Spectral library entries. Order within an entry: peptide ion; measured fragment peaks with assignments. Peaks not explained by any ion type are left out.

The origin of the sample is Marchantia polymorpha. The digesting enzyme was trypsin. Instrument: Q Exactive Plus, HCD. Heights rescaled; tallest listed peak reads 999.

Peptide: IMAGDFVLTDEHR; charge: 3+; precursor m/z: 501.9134
104.053 | 142 [imm M]
120.081 | 450 [imm F]
129.066 | 77 [internal AG]
175.089 | 106 [internal MA-CO]
175.119 | 480 [y1]
203.084 | 82 [internal MA]
217.136 | 833 [a2]
219.149 | 100 [internal FV-CO]
244.092 | 321 [internal AGD]
245.132 | 192 [b2]
247.144 | 78 [internal FV]
312.177 | 280 [y2]
320.123 | 118 [internal GDF]
375.129 | 109 [internal MAGD]
385.691 | 66 [y6 2+]
391.157 | 176 [internal AGDF]
441.219 | 236 [y3]
556.247 | 237 [y4]
594.784 | 65 [y10 2+]
607.292 | 225 [a6]
630.301 | 87 [y11 2+]
635.283 | 61 [b6]
657.294 | 687 [y5]
752.367 | 78 [y6-H2O]
770.377 | 999 [y6]
869.445 | 341 [y7]
1016.510 | 91 [y8]
1188.569 | 81 [y10]
How sure: firm

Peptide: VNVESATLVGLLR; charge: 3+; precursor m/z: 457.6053
102.055 | 45 [imm E]
129.102 | 32 [internal VG-CO]
143.118 | 72 [internal GL-CO]
157.097 | 32 [internal VG]
158.092 | 40 [y1-NH3]
171.113 | 40 [internal GL]
175.119 | 323 [y1]
185.164 | 105 [internal LV-CO]
186.123 | 115 [a2]
187.144 | 84 [internal TL-CO]
197.092 | 77 [b2-NH3]
201.123 | 63 [internal VE-CO]
213.159 | 40 [internal LV]
214.118 | 315 [b2]
215.139 | 50 [internal TL]
229.118 | 55 [internal VE]
270.181 | 48 [internal LVG]
271.175 | 110 [y2-NH3]
279.192 | 73 [y5 2+]
288.202 | 142 [y2]
313.187 | 100 [b3]
343.160 | 98 [internal NVE]
401.285 | 154 [y3]
425.201 | 37 [b4-NH3]
441.281 | 54 [y4-NH3]
442.229 | 119 [b4]
529.260 | 46 [b5]
540.351 | 30 [y5-NH3]
557.375 | 999 [y5]
582.287 | 42 [b6-H2O]
600.299 | 54 [b6]
670.459 | 207 [y6]
683.334 | 250 [b7-H2O]
701.344 | 86 [b7]
771.505 | 76 [y7]
796.416 | 60 [b8-H2O]
911.559 | 41 [y9-H2O]
929.575 | 82 [y9]
1040.599 | 37 [y10-H2O]
How sure: firm

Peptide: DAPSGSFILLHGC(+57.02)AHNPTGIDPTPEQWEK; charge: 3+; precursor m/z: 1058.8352
110.071 | 62 [imm H]
129.102 | 79 [y1-H2O]
130.086 | 54 [y1-NH3]
147.113 | 132 [y1]
159.076 | 171 [a2]
159.091 | 126 [imm W]
185.092 | 69 [internal PS]
187.071 | 75 [b2]
227.102 | 94 [internal PE]
355.160 | 61 [internal PEQ]
462.233 | 94 [y3]
484.239 | 94 [internal PTGID]
589.297 | 79 [b12-H2O 2+]
749.361 | 126 [y13 2+]
775.358 | 85 [b8]
782.372 | 162 [b15 2+]
806.390 | 112 [y14 2+]
816.385 | 277 [y6]
839.391 | 335 [b16 2+]
888.438 | 83 [b9]
966.951 | 59 [b19 2+]
996.818 | 723 [y27 3+]
1001.531 | 54 [b10]
1014.486 | 999 [y8]
1018.958 | 187 [y18 2+]
1020.492 | 138 [y28 3+]
1023.495 | 134 [b20 2+]
1052.831 | 61 [prec-H2O 3+]
1053.170 | 165 [prec-NH3 3+]
1081.009 | 248 [b21 2+]
1087.489 | 326 [y19 2+]
1129.515 | 191 [y9]
1138.582 | 76 [b11]
1144.029 | 180 [y20 2+]
1200.572 | 226 [y21 2+]
1257.120 | 127 [y22 2+]
1299.617 | 110 [y11]
1330.654 | 87 [y23 2+]
1402.678 | 87 [y25 2+]
1446.189 | 125 [y26 2+]
1494.716 | 98 [y27 2+]
1497.718 | 357 [y13]
1611.769 | 57 [y14]
1677.782 | 73 [b16]
How sure: firm